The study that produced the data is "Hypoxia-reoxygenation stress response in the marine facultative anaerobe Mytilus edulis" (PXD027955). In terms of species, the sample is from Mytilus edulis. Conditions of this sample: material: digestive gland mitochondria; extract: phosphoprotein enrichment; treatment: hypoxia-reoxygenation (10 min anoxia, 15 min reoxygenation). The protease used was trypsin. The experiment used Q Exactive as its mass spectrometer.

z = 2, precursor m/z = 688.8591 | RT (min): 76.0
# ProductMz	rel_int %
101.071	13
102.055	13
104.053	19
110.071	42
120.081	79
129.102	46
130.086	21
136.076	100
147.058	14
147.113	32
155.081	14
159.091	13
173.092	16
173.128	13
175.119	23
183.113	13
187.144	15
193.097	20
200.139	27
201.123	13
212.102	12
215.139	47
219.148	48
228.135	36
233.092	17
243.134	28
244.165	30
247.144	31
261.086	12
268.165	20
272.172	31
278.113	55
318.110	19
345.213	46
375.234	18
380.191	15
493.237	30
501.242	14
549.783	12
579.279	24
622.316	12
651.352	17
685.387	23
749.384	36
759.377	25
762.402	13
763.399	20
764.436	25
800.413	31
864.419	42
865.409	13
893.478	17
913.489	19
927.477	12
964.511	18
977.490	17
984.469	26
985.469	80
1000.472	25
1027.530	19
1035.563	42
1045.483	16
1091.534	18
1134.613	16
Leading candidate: ATLNLDGISM[Oxidation]PTK [firm]
Modifications: oxidation on M10 | Molecular formula: C58H101N15O21S | Mass error: +1.4 ppm | Bonds covered: 8 of 12 | Protein match: DUOX (MEDL_49121, A0A8S3TS27) | Location: 462-474 | Species: Mytilus edulis | Precursor neutral mass: 1375.704 Da
Annotated peaks: 129.102 [y1-H2O]; 345.213 [y3]; 864.419 [y8]; 749.384 [y7]; 147.113 [y1]; 800.413 [y8-CH4SO]; 579.279 [y5]; 685.387 [y7-CH4SO]; 130.086 [y1-NH3]; 268.165 [b3-H2O]; 104.053 [imm. M]; 1091.534 [y10]; 977.490 [y9]; 173.092 [b2]; 155.081 [b2-H2O]